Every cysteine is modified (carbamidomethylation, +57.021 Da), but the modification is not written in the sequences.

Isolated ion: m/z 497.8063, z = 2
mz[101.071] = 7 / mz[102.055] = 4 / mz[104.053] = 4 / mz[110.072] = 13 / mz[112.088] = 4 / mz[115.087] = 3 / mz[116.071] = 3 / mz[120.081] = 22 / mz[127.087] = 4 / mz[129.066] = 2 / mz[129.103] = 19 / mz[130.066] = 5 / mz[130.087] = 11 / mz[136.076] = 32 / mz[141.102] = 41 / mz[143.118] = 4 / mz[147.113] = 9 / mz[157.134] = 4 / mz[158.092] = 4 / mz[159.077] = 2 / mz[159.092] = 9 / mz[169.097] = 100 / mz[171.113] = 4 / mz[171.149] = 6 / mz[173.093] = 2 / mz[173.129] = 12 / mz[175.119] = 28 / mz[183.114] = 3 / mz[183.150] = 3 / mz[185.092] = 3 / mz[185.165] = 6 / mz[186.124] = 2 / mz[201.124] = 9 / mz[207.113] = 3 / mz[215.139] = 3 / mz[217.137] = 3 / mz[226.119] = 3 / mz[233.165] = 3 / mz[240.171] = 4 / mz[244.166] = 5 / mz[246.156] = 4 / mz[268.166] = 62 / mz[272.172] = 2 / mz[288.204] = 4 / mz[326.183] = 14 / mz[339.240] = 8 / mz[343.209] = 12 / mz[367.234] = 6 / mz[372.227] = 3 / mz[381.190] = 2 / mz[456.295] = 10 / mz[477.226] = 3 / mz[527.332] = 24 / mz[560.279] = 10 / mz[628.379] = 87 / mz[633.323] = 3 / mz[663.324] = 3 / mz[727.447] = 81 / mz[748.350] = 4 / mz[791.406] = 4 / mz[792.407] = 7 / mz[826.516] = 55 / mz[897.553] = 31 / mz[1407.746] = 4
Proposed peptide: PAVVTALPAR, 0.99
PTMs: none | Theoretical neutral mass: 993.5971 Da | Cleavage: one end was not made by the enzyme | Stretches of unproven order: none
What each peak is: 112.088 R-17 immonium, 141.102 a2, 143.118 internal AV-28, 158.092 y1-17, 169.097 b2, 171.113 internal AV, 173.093 internal TA, 173.129 internal VT-28, 175.119 y1, 183.114 internal VT-18, 201.124 internal VT, 240.171 a3, 246.156 y2, 268.166 b3, 326.183 y3-17, 339.240 a4, 343.209 y3, 367.234 b4, 456.295 y4, 527.332 y5, 628.379 y6, 727.447 y7, 826.516 y8, 897.553 y9

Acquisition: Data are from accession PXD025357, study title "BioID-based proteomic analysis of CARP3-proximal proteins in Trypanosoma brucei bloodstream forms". The material is from Trypanosoma brucei. The sample: material: cells; time: bloodstream form. Cleavage enzyme: trypsin. Mass spectrometer used: Q Exactive. The software merged each recognised isotope cluster into one peak at charge 1.